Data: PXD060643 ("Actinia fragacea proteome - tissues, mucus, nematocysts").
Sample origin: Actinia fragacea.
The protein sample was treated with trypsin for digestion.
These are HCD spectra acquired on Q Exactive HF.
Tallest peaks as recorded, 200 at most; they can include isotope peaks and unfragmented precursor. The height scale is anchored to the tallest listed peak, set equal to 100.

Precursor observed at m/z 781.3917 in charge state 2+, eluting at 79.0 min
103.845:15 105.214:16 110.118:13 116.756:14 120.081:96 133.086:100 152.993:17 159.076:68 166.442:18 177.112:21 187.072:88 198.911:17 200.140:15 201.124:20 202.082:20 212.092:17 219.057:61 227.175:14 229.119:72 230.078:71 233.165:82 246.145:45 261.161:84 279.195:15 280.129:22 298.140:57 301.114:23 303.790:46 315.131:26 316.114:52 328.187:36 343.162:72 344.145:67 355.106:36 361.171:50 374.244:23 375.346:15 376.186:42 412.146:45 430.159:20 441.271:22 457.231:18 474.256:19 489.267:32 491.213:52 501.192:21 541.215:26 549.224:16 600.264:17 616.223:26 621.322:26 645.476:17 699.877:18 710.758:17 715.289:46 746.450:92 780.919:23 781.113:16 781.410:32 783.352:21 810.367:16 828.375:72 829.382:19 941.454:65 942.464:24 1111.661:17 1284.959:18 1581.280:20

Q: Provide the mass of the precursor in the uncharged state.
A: It comes to 1560.769 Da, via (m/z − 1.00728) × 2.

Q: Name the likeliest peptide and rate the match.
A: DAEGQDVLLFIDNI, 0.99

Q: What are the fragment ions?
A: 120.081 Imm-F, 159.076 a2, 187.072 b2, 229.119 y2-NH3, 246.145 y2, 301.114 int GQD, 315.131 int EGQ, 316.114 b3, 328.187 int DVL, 343.162 y3-H2O, 344.145 y3-NH3, 361.171 y3, 374.244 int LLF, 376.186 int FID, 430.159 int EGQD, 441.271 int DVLL, 457.231 y4-NH3, 474.256 y4, 489.267 int LFID, 501.192 b5, 616.223 b6, 621.322 y5, 715.289 b7, 810.367 b8-H2O, 828.375 b8, 829.382 b8 M+1, 941.454 b9, 942.464 b9 M+1

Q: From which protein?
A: ATP synthase subunit beta (LOC116305101, A0A6P8IV21, Actinia tenebrosa), residues 323 to 336.

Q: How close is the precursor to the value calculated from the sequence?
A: The calculated m/z is 781.3909, so the error is +1.1 ppm.

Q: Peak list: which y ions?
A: y2, y3, y4 and y5.

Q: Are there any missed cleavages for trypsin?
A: Zero missed sites.